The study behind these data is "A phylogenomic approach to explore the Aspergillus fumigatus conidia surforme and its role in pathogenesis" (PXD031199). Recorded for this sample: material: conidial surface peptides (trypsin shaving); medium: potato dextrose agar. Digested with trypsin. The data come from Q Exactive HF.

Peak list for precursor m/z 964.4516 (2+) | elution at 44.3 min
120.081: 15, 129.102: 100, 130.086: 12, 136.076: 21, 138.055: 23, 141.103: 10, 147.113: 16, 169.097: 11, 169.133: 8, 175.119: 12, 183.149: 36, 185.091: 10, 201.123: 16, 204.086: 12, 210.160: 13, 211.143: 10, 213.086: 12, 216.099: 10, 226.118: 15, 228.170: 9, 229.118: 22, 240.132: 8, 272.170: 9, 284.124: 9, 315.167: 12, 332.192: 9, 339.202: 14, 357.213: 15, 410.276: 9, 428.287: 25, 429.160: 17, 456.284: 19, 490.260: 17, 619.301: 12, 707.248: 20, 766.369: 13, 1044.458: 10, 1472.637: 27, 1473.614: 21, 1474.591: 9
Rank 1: KVEVPDTDYDFESANAK (very high)
Chemical formula: C84H126N20O32 | Theoretical neutral mass: 1926.8847 Da | Error: +2.0 ppm | Cleavages seen: 9 of 16 | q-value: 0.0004 | Neutral mass: 1926.889 Da | Residues the ladder does not order: K1-V2, P5-D8, Y9-D10, S13-A14, N15-A16
Fragment annotation:
ion	m/z
imm(F)	120.081
y1-H2O+	129.102
y1-NH3+	130.086
imm(Y)	136.076
y1+	147.113
y2-NH3+	201.123
b2-H2O+	210.160
b2-NH3+	211.143
b2+	228.170
y3-NH3+	315.167
y3+	332.192
b3-H2O+	339.202
b3+	357.213
a4+	428.287
int PDTD	429.160
b4+	456.284
y5+	490.260
y6+	619.301
int PDTDYD	707.248
y7+	766.369
y9+	1044.458
y13+	1472.637